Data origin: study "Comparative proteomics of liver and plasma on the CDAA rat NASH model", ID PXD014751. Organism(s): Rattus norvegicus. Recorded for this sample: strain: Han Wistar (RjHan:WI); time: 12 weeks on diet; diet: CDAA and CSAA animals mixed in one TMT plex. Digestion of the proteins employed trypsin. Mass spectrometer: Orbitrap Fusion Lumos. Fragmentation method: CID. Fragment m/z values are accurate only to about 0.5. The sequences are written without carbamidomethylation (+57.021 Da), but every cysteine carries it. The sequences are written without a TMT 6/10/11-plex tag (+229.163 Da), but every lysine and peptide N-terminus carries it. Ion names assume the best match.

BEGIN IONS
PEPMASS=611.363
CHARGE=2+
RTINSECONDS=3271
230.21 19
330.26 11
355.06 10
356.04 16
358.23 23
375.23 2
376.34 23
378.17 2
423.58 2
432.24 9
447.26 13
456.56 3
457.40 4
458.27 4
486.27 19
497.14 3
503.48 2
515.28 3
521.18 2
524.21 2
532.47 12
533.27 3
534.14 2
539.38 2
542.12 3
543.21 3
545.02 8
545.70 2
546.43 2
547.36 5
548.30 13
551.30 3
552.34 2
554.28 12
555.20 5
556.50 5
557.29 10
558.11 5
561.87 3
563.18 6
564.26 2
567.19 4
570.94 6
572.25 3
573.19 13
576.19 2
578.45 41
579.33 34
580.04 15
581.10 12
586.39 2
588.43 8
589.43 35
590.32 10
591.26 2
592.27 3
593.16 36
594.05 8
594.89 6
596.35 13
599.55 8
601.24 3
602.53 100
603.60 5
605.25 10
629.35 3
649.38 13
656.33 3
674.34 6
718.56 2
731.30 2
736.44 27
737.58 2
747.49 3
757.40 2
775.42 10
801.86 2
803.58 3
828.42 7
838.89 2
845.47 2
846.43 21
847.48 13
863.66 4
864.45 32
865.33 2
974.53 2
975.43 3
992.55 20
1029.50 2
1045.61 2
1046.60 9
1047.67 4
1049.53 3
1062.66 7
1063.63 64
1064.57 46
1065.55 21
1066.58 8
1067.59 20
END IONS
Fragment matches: 376.34 = y1 +K; 447.26 = y2 +A; 548.30 = y3 +T; 649.38 = y4 +T; 736.44 = y5 +S; 864.45 = y6 +Q; 358.23 = b1 +Q; 486.27 = b2 +Q; 573.19 = b3 +S; 674.34 = b4 +T; 775.42 = b5 +T; 846.43 = b6 +A; 656.33 = b4-H2O; 757.40 = b5-H2O; 828.42 = b6-H2O; 330.26 = a1; 602.53 = p-H2O²⁺; 737.58 = y5 M+1; 865.33 = y6 M+1
Proposed sequence: QQSTTAK (confident)
PTMs: only the fixed ones; Elemental formula: C46[13C]8H94N12[15N]2O17; Matched intensity: 33%; Specificity: one end was not made by the enzyme; Residues whose order the peaks leave open: none